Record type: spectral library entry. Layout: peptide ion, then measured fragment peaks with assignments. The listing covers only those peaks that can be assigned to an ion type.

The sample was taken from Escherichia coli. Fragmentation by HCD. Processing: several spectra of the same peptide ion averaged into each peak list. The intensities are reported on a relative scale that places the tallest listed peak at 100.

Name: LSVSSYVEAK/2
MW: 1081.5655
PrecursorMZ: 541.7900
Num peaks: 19
129.103 64 y1-H2O
130.087 19 y1-NH3
136.076 22 immonium Y
147.113 35 y1
173.129 69 a2
183.113 17 b2-H2O
201.124 67 b2
218.150 32 y2
282.182 17 b3-H2O
320.125 15 internal SSY-H2O
329.182 24 y3-H2O
338.135 15 internal SSY
347.193 26 y3
446.264 26 y4
609.328 14 y5
696.358 32 y6
783.390 100 y7
882.454 45 y8
969.491 51 y9
Reliability: almost certain, 99%

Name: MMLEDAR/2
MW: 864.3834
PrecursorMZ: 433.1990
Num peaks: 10
86.097 90 immonium L/I
104.053 100 immonium M
158.092 7 y1-NH3
175.119 21 y1
235.093 64 a2
246.156 99 y2
263.088 22 b2
361.183 14 y3
490.225 18 y4
603.309 29 y5
Reliability: almost certain, 99%

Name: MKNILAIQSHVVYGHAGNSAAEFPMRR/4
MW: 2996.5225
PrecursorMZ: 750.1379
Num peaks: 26
228.136 41 internal NI
260.145 47 b2
341.221 26 internal NIL
353.696 17 y5^2
374.188 38 b3
412.258 21 internal NILA
487.273 19 b4
653.821 14 y12^2
666.997 14 y18^3
717.379 17 y26^4
717.633 18 y26^4+i
776.392 28 y21^3
800.070 51 y22^3
832.398 73 y15^2
837.766 70 y23^3
875.461 24 y24^3
881.932 100 y16^2
913.481 42 y25^3
931.467 52 y17^2
999.995 31 y18^2
1043.512 54 y19^2
1099.028 16 y20-NH3^2
1107.543 42 y20^2
1164.087 23 y21^2
1199.612 34 y22^2
1256.142 23 y23^2
Reliability: almost certain, 99%